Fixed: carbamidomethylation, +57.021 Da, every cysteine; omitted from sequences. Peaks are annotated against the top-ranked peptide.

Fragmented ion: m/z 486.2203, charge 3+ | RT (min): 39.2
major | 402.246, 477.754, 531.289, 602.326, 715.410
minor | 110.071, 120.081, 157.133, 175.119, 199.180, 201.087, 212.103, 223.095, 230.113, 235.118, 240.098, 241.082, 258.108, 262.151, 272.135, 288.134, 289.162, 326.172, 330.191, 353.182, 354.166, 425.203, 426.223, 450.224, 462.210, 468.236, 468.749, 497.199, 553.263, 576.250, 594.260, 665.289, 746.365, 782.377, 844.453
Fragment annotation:
- 175.119: y1 +R
- 262.151: y2 +S
- 594.260: y4 +NW(+31.99)
- 576.250: y9^2+
- 665.289: b6
- 462.210: y3-18
- 110.071: Imm-H
Peptide matches:
1. APHTEEPTNW(+31.99)SR [possible, 40%]
Measured neutral mass: 1455.639 Da

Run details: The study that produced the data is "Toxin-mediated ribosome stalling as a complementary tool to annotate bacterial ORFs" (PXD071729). Species sampled: Mycobacterium tuberculosis H37Rv. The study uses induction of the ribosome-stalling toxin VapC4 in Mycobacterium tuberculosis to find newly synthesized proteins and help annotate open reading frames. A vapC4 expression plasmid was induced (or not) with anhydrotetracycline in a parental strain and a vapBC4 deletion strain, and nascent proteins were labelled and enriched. Protein cleavage by trypsin. For these measurements the instrument was Orbitrap Eclipse.